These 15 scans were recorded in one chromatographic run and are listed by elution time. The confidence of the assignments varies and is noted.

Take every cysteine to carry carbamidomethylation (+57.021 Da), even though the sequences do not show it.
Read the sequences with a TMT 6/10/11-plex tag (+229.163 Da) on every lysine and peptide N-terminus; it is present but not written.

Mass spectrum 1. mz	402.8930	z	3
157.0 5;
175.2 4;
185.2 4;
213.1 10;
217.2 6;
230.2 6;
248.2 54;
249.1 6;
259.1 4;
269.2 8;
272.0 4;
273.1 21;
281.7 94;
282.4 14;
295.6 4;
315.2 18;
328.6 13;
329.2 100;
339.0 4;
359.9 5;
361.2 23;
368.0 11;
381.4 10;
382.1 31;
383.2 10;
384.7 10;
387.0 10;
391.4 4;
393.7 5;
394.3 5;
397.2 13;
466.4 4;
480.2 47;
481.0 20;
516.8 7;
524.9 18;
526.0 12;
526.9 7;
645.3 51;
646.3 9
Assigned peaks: nothing assigned
ID: unassigned

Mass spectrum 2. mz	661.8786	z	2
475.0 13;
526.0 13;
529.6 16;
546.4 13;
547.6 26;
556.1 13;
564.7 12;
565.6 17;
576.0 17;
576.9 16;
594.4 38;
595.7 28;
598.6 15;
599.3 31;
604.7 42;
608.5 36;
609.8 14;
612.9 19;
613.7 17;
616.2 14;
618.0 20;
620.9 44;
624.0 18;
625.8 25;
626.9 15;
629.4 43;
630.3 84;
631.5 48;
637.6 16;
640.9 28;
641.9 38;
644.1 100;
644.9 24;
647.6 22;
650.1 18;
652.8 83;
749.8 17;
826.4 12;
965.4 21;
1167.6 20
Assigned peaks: nothing assigned
ID: none found

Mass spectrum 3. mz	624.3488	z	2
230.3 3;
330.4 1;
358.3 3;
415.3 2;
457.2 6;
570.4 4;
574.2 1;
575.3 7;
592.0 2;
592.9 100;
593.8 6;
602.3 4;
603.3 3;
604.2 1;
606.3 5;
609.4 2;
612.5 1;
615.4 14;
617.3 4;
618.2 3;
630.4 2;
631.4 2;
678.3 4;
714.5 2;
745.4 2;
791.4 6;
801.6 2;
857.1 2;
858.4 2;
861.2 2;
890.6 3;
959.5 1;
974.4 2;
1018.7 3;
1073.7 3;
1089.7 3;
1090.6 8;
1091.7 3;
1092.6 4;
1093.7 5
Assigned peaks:
678.3: y8
791.4: y9 +L
890.6: y10 +V
358.3: b2 +GA
570.4: b4 +VL
714.5: b6 +GS
801.6: b7 +S
858.4: b8 +G
959.5: b9 +T
1073.7: b11 +GG
609.4: b5-H2O
615.4: precursor-H2O 2+
ID: GAVLGSSGTGGR (prob. 99%)

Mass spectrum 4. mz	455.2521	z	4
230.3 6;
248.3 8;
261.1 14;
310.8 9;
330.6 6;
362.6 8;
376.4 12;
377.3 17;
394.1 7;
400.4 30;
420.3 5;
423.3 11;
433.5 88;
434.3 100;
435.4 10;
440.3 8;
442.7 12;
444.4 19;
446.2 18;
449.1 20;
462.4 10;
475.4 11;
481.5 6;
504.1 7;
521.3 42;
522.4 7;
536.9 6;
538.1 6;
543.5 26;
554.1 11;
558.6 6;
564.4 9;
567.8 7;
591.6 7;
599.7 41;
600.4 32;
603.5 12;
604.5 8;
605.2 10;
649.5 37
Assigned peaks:
377.3: y3 +AMR
434.3: y4 +G
521.3: y5 +S
310.8: y6 2+ +V
543.5: b7 2+
599.7: b8 2+ +L
400.4: b8 3+
649.5: b9 2+ +V
433.5: b9 3+
603.5: y6-NH3
435.4: y4 13C
522.4: y5 13C
ID: RREDDIALVSGAMR (prob. 80%)

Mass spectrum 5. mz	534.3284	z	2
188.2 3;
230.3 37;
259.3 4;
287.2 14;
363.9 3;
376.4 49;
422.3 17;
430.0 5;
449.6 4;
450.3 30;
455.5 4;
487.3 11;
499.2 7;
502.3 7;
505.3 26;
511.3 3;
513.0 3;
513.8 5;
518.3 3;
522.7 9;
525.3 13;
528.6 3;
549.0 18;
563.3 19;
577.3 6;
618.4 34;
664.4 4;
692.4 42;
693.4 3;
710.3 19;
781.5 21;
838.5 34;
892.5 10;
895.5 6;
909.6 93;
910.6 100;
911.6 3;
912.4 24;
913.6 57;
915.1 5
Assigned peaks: nothing assigned
ID: no peptide assigned

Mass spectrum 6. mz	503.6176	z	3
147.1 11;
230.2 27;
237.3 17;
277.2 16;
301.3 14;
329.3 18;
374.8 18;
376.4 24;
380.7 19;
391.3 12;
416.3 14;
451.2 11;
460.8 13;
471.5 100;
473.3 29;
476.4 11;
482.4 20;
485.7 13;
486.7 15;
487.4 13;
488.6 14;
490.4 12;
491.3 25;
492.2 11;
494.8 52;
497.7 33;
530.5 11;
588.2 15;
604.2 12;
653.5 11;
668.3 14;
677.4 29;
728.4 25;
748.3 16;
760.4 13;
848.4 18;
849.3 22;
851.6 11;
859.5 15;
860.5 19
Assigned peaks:
416.3: y3 +LQR
277.2: y4 2+ +H
668.3: y5 +D
391.3: y6 2+ +L
301.3: b1 +A
728.4: b5
497.7: precursor-H2O 3+
ID: ALQADLDHLQR (prob. 70%)

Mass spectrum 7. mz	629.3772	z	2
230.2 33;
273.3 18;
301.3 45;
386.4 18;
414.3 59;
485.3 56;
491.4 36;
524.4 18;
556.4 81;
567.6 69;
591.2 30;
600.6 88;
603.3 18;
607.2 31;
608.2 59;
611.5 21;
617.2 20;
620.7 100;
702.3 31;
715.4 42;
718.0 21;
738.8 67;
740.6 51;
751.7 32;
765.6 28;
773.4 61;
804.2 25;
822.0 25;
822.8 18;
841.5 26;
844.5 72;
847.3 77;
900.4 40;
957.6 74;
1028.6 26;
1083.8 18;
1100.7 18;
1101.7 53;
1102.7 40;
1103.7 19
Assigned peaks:
702.3: y6
773.4: y7 +A
844.5: y8 +A
957.6: y9 +L
301.3: b1 +A
414.3: b2 +L
485.3: b3 +A
556.4: b4 +A
740.6: b6 +AL
841.5: b7 +T
1083.8: b9 +QN
273.3: a1
386.4: a2
620.7: precursor-H2O 2+
ID: ALAAALTQNR (prob. 98%)

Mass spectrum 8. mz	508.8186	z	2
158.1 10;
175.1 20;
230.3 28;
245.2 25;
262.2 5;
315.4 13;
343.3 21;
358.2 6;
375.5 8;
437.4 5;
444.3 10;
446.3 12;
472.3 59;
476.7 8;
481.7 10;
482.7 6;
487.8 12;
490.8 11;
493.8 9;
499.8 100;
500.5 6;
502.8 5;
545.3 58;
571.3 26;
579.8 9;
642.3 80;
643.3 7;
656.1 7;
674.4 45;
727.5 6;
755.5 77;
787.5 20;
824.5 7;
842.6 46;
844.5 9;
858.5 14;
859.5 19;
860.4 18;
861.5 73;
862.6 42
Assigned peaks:
175.1: y1 +R
262.2: y2 +S
446.3: y4 +AI
545.3: y5 +V
674.4: y6 +E
343.3: b1 +L
472.3: b2 +E
571.3: b3 +V
642.3: b4 +A
755.5: b5 +I
842.6: b6 +S
158.1: y1-NH3
245.2: y2-NH3
358.2: y3-NH3
824.5: b6-H2O
315.4: a1
444.3: a2
727.5: a5
499.8: precursor-H2O 2+
643.3: b4 13C
ID: LEVAISR (prob. 98%)

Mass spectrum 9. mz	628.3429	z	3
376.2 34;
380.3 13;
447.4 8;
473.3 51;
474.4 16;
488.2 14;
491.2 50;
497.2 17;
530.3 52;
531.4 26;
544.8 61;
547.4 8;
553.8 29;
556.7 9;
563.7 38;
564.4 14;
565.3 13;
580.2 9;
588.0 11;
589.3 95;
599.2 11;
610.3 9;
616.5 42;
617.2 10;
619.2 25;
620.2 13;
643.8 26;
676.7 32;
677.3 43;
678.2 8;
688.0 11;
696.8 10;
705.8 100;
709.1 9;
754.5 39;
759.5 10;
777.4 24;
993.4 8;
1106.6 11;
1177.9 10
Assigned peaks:
376.2: y1 +K
491.2: y2 +D
619.2: y3 +Q
993.4: b7
497.2: b7 2+
589.3: b9 2+ +LA
696.8: b11 2+ +SQ
754.5: b12 2+ +D
473.3: y2-H2O
488.2: b7-H2O 2+
580.2: b9-H2O 2+
688.0: b11-H2O 2+
544.8: b8-H2O 2+ or y8-H2O 2+
553.8: y8 2+ or b8 2+
777.4: y5 or b5
1106.6: y8 or b8
474.4: y2-H2O 13C
ID: LSEAFESLASQDK (prob. 95%)

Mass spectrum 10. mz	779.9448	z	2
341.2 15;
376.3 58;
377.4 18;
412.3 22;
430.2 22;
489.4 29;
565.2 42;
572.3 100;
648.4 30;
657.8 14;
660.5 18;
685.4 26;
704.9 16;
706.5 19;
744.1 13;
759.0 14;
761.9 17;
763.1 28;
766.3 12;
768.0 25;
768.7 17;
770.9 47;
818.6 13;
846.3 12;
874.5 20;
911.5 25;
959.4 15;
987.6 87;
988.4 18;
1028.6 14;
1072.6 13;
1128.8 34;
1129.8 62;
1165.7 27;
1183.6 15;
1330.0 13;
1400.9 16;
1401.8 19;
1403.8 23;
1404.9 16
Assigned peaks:
648.4: y6
874.5: y8 +PE
987.6: y9 +L
572.3: b4
685.4: b5 +L
911.5: b7 +PE
770.9: precursor-H2O 2+
988.4: y9 13C
ID: GVADLPELGGVFR (prob. 35%)

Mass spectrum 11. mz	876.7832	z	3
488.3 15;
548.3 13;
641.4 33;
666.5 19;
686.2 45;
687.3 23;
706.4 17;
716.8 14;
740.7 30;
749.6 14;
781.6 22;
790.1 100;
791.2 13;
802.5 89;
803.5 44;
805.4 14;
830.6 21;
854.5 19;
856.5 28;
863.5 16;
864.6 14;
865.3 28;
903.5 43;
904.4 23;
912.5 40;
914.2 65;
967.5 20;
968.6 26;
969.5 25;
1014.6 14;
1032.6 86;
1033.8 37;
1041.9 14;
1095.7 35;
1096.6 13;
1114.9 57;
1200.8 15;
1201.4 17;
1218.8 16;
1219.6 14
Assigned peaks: nothing assigned
ID: not identified

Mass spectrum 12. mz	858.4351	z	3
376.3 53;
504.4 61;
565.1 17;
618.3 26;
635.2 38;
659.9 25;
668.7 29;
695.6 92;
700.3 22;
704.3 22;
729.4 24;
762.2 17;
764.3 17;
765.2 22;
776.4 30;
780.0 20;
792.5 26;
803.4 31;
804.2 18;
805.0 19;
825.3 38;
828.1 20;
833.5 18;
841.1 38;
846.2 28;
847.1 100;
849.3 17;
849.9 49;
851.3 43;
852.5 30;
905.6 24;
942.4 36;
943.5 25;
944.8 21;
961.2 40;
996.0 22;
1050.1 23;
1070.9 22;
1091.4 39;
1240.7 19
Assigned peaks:
376.3: y1 +K
504.4: y2 +Q
635.2: y3 +M
764.3: y4 +E
851.3: y5 +S
700.3: b4
668.7: b9 2+
704.3: b10 2+ +A
905.6: b14 2+
659.9: b9-H2O 2+
803.4: b12-H2O 2+
618.3: y3-NH3 or b8 2+
852.5: y5 13C
ID: DLELFDSWTASEVSEMQK (prob. 90%)

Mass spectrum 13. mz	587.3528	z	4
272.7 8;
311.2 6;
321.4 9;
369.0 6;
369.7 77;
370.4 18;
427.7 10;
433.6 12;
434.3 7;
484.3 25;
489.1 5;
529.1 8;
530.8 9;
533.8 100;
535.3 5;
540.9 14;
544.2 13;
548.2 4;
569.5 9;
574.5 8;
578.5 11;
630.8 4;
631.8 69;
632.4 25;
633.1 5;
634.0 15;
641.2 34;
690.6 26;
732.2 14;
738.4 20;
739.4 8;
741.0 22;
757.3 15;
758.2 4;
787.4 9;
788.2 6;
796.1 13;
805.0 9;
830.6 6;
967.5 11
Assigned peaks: nothing assigned
ID: none found

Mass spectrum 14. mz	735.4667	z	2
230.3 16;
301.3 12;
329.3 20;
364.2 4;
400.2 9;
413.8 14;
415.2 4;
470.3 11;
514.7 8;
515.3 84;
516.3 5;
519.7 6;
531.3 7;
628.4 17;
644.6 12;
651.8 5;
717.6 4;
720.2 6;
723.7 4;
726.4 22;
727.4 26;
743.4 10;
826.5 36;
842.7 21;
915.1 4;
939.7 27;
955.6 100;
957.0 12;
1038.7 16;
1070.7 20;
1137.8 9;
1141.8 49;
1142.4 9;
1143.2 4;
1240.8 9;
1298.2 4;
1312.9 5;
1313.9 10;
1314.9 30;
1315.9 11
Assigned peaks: nothing assigned
ID: no reliable match

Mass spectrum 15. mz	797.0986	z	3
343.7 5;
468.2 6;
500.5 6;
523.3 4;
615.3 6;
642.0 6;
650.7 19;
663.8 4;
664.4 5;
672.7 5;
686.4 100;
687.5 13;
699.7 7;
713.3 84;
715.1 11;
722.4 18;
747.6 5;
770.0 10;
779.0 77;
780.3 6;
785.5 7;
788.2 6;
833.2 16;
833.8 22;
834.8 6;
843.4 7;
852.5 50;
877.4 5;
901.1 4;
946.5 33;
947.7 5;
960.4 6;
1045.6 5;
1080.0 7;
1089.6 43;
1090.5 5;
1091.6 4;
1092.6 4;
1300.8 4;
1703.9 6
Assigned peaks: nothing assigned
ID: unknown

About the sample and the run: The analysed material came from Paratrimastix pyriformis. Experimental condition: material: cells; tmt channels: differential centrifugation subcellular fractions (LOPIT). Digest: trypsin. The spectra come from Orbitrap Fusion, and fragmentation was by CID. Fragment masses are of low resolution, good to about 0.5 m/z.